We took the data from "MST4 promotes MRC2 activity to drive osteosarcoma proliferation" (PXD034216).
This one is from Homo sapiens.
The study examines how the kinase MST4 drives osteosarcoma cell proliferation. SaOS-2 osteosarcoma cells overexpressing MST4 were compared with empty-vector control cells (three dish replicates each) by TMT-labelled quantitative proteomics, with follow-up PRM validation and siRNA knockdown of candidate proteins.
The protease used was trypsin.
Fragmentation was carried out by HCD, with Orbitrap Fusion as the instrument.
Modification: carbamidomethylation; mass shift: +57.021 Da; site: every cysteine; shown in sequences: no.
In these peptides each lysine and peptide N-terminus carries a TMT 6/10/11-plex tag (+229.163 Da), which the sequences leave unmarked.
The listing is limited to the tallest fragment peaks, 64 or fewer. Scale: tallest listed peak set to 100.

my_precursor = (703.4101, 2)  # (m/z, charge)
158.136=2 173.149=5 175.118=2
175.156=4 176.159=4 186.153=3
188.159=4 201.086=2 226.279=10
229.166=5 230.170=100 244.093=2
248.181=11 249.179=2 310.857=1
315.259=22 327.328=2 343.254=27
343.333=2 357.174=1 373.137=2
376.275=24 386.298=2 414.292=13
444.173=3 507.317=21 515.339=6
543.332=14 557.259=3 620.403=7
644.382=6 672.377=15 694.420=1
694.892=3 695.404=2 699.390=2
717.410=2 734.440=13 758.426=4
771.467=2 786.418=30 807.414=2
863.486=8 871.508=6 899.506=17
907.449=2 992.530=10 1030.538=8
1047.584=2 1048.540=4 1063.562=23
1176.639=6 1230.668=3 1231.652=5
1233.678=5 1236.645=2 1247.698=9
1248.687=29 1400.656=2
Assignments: AE internal = 201.086 | tag ion = 230.170 | EN internal = 244.093 | a1 = 315.259 | b1 = 343.254 | ENI internal = 357.174 | EEN internal = 373.137 | y1 = 376.275 | a2 = 386.298 | b2 = 414.292 | AEEN internal = 444.173 | y2 = 507.317 | a3 = 515.339 | b3 = 543.332 | y3 = 620.403 | a4 = 644.382 | b4 = 672.377 | p-NH3++ = 694.892 | y4-NH3 = 717.410 | y4 = 734.440 | a5 = 758.426 | b5 = 786.418 | y5 = 863.486 | a6 = 871.508 | b6 = 899.506 | y6 = 992.530 | b7 = 1030.538 | y7 = 1063.562
Assignment: IAEENIMK
Confidence: 99%
Modified residues: only the fixed ones
Molecular formula: C56[13C]8H110N12[15N]2O18S
Explained intensity: 74%